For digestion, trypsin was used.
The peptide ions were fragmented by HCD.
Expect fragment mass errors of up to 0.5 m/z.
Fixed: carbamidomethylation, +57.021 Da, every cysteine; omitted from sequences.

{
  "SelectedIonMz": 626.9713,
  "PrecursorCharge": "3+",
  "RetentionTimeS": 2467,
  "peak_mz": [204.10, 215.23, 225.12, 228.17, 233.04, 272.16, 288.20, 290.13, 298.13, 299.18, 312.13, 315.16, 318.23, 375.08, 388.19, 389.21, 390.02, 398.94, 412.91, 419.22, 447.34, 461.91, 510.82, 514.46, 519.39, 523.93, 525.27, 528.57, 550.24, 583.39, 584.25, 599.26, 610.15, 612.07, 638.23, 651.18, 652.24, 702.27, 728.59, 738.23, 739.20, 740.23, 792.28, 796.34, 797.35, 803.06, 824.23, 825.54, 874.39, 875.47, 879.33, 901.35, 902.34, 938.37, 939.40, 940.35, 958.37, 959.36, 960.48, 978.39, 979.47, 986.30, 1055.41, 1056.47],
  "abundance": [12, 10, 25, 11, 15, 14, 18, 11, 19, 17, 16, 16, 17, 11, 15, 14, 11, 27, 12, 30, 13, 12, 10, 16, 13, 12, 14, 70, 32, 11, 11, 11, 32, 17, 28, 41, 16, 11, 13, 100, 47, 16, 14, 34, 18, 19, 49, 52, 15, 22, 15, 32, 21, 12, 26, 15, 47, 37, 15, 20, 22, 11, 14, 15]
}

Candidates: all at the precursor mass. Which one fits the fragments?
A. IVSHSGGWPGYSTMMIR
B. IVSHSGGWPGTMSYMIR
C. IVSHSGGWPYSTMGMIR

Final answer: A, IVSHSGGWPGYSTMMIR. A count of matched b and y ions gives 15 for A, 12 for B and 11 for C.

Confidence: 0.99
Peak identities:
a3: 272.16
y2: 288.20
b8++: 412.91
y3: 419.22
y9++: 528.57
y4: 550.24
b7: 638.23
y5: 651.18
y5 isotope: 652.24
y6: 738.23
y6 isotope: 739.20
b15++: 796.34
b8: 824.23
y7: 901.35
y7 isotope: 902.34
y8: 958.37
y8 isotope: 959.36
b10: 978.39
y9: 1055.41